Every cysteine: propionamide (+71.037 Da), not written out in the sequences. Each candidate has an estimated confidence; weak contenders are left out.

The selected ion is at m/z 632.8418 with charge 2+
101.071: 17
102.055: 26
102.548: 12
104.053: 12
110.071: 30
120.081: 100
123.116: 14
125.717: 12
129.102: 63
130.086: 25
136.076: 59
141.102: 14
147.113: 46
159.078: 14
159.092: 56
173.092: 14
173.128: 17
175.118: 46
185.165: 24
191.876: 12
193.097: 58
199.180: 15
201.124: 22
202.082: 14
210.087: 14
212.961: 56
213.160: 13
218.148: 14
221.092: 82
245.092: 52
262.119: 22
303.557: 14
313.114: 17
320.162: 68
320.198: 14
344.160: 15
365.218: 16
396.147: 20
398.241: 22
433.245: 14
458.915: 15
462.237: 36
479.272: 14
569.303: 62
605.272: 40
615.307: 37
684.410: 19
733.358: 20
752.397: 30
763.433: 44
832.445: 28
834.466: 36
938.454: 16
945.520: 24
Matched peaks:
m/z 104.053: imm. M
m/z 136.076: imm. Y
m/z 159.092: imm. W
m/z 193.097: a2
m/z 221.092: b2
m/z 262.119: y2
m/z 320.162: b3
m/z 433.245: b4
m/z 605.272: y5
m/z 733.358: y6
m/z 832.445: y7
m/z 945.520: y8
Best candidate: GYVIVKPM(+15.99)VWG
Estimated probability: 0.99
Molecular formula: C61H93N13O14S; Monoisotopic mass: 1263.6686 Da; Matched intensity: 30%; Neutral mass: 1263.669 Da

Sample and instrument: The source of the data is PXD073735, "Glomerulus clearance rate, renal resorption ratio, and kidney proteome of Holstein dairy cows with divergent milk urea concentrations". Sample source (organism): Bos taurus. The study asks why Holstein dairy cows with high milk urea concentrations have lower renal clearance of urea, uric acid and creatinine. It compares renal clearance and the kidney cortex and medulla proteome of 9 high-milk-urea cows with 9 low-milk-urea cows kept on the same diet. The sample: strain: German Holstein; material: kidney cortex and medulla; medium: total mixed ration, 15% crude protein. The sample was digested using trypsin. Measurements were performed with Q Exactive HF as the instrument.